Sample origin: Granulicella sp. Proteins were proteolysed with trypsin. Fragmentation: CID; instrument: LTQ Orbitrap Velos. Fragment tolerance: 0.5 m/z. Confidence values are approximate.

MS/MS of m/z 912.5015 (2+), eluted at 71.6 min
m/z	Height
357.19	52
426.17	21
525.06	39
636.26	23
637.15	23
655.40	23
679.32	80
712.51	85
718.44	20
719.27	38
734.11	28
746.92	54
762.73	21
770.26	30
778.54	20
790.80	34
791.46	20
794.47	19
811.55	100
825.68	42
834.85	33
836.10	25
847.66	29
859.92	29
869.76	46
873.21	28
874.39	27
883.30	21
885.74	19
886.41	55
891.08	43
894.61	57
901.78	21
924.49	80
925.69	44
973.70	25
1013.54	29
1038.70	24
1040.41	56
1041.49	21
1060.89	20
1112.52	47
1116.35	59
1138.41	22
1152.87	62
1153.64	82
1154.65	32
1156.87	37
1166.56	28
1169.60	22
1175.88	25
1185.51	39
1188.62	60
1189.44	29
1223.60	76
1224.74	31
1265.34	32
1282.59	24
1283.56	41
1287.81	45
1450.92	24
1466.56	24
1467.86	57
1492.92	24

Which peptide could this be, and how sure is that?
IMSGPDADILVGNALPLK
Confidence: 99%

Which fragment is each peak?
{"y3": 357.19, "y6": 655.40, "y7": 712.51, "y14++": 718.44, "y15++": 746.92, "y8-NH3": 794.47, "y8": 811.55, "y9": 924.49, "y9 iso1": 925.69, "b10": 1013.54, "b11": 1112.52, "y11": 1152.87, "b12": 1169.60, "y12": 1223.60, "y12 iso1": 1224.74, "b13": 1283.56, "b15": 1467.86, "y15": 1492.92}

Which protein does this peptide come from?
Large ribosomal subunit protein uL2 (rplB, A0A7W7ZAC1, Granulicella aggregans), residues 116 to 133; it is shared, with other genes numbering 1.